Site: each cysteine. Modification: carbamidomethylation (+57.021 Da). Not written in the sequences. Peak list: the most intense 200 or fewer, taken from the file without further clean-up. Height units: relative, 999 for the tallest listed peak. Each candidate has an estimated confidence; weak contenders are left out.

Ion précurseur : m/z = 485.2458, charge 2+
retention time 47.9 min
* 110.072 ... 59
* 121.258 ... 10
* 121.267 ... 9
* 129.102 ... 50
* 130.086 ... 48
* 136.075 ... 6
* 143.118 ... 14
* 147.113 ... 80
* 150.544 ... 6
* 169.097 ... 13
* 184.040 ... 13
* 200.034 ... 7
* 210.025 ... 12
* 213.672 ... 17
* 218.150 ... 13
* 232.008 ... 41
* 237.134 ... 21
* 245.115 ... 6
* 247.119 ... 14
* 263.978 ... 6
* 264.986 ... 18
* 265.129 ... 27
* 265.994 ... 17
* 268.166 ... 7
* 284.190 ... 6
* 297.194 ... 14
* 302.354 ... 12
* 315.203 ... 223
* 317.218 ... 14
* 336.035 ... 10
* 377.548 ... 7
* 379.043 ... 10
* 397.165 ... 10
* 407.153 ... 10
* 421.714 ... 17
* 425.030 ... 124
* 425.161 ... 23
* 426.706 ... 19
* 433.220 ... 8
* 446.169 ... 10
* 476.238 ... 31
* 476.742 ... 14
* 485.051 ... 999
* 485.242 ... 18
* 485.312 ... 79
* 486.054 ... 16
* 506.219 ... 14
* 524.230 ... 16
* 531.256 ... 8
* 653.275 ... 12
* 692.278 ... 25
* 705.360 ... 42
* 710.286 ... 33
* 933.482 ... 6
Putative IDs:
- (+27.99)-VHCVEGIK | 85%
- none of these | 15%
Elemental formula: C41H68N12O13S
Theoretical neutral mass: 968.4750 Da
Error: +2.2 ppm
Explained intensity: 25%
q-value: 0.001
From protein: Fumarate hydratase, mitochondrial (FUM1, P08417)
Protein positions: 410-417
Taxon: Saccharomyces cerevisiae
Observed mass: 968.477 Da
Order not fixed by the main ion series: none
Labelled peaks: 147.11: y1 +K, 317.22: y3 +GI, 705.36: y6 +CVE, 421.71: y7^2+ +H, 265.13: b2 +(+27.99)-VH, 425.16: b3 +C, 524.23: b4 +V, 653.28: b5 +E, 710.29: b6 +G, 129.10: y1-H2O, 130.09: y1-NH3, 247.12: b2-H2O, 407.15: b3-H2O, 506.22: b4-H2O, 692.28: b6-H2O, 237.13: a2, 397.17: a3, 476.24: prec-H2O^2+, 485.24: prec^2+, 446.17: int CVEG, 110.07: Imm-H, 476.74: prec-H2O^2+ isotope

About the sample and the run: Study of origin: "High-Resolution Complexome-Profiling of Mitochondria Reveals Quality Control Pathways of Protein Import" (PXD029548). Taxonomy: Saccharomyces cerevisiae. Conditions of this sample: material: isolated mitochondria; extract: digitonin-solubilised protein complexes, blue native gel slice; fraction: gel slice 113. Peptides were produced with trypsin as the protease. These spectra were measured on Orbitrap Exploris 480.